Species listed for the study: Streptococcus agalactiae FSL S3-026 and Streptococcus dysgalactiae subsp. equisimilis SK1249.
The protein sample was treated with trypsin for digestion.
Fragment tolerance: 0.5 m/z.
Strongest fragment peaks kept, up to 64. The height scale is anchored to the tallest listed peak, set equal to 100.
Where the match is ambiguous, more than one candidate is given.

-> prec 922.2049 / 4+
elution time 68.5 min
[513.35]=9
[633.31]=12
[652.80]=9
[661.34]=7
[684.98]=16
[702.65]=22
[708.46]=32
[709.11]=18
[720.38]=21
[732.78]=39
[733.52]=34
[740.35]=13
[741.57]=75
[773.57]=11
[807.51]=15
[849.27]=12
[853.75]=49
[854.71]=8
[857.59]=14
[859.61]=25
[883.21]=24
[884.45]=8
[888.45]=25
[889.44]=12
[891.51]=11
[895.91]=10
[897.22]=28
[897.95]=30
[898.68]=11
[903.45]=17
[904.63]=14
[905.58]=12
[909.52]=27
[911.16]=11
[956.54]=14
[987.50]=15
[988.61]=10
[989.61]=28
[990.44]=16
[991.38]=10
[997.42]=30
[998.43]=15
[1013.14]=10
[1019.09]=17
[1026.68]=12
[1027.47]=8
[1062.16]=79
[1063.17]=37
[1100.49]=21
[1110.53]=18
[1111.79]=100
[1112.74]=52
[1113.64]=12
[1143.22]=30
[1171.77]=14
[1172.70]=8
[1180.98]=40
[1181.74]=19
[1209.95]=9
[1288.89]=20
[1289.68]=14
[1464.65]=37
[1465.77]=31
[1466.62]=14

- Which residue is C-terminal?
  K, that is, lysine.

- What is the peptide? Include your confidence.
  #1 YDKFGNHLAESTVYANAVAAVPVSAINYSEDELK 0.99

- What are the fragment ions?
  1111.79 = b21(2+), 1062.16 = b20(2+), 741.57 = b21(3+), 732.78 = y13(2+), 1464.65 = y13, 708.46 = b20(3+), 1465.77 = y13+i, 997.42 = y8, 989.61 = b28(3+), 859.61 = b25(3+), 883.21 = y7, 720.38 = y6, 1288.89 = b25(2+), 1110.53 = y9, 903.45 = y17(2+), 998.43 = y8+i, 633.31 = y5, 1026.68 = b19(2+), 1209.95 = b23(2+), 661.34 = b18(3+)